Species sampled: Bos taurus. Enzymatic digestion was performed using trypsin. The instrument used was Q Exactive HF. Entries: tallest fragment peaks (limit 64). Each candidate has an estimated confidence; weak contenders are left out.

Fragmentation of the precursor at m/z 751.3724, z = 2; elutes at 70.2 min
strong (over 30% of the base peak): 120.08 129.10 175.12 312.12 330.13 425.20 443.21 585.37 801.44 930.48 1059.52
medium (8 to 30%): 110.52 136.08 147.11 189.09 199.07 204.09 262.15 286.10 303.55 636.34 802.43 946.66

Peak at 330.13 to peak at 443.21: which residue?
The spacing comes out at 113.08. That corresponds to leucine or isoleucine (L/I), residue mass 113.08.

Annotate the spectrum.
y1 at 175.12, y2 at 262.15, y5 at 585.37, y7 at 801.44, y8 at 930.48, y9 at 1059.52, b3 at 330.13, b4 at 443.21, b3-H2O at 312.12, b4-H2O at 425.20

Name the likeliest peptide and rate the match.
[+42.0106]-ADTLEESEPLLSR (confidence 0.99)

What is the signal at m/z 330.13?
Ion b3 is the peak at m/z 330.13: the first 3 residues (ADT), charge 1+.